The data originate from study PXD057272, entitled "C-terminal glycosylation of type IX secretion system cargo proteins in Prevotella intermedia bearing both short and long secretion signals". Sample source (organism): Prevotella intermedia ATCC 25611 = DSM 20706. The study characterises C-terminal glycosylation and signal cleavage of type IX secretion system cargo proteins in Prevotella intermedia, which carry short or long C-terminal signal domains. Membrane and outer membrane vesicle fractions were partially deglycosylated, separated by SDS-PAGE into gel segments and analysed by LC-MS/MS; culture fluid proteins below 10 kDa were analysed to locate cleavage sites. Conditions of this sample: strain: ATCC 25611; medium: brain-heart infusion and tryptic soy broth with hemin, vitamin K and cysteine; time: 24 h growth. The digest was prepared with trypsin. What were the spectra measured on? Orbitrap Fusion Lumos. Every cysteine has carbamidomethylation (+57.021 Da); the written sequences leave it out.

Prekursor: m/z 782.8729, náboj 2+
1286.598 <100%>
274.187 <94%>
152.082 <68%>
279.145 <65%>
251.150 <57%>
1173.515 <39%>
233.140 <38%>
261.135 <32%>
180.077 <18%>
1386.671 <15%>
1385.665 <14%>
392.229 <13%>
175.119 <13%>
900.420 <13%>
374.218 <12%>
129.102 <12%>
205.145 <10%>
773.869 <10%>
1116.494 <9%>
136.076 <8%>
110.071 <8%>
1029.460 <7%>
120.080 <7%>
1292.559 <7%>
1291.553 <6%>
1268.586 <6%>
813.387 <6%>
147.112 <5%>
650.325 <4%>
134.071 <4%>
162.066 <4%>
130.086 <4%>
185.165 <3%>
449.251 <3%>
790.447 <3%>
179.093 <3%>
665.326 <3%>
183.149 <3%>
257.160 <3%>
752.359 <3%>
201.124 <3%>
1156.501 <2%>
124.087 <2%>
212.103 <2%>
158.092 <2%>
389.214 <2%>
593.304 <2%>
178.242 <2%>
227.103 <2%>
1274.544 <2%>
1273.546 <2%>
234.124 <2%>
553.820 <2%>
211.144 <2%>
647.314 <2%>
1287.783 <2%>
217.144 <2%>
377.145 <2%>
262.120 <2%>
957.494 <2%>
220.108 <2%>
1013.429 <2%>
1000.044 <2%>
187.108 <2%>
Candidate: [+42.0106]-HVLGSESYGGFDVR
Conf.: 80%
Explained peaks: 110.07 (H immonium); 120.08 (F immonium); 136.08 (Y immonium); 152.08 (a1); 158.09 (y1-NH3); 175.12 (y1); 180.08 (b1); 251.15 (a2); 257.16 (y2-NH3); 261.14 (b2-H2O); 262.12 (int(GGF)); 274.19 (y2); 279.15 (b2); 374.22 (b3-H2O); 377.15 (int(GGFD)); 389.21 (y3); 392.23 (b3); 449.25 (b4); 593.30 (y5); 647.31 (b6-H2O); 650.33 (y6); 665.33 (b6); 752.36 (b7); 773.87 (parent-H2O^2+); 813.39 (y7); 900.42 (y8); 1029.46 (b10); 1116.49 (y10); 1173.52 (y11); 1268.59 (y12-H2O); 1273.55 (b12-H2O); 1274.54 (b12-H2O isotope); 1286.60 (y12); 1291.55 (b12); 1292.56 (b12 isotope); 1385.67 (y13); 1386.67 (y13 isotope)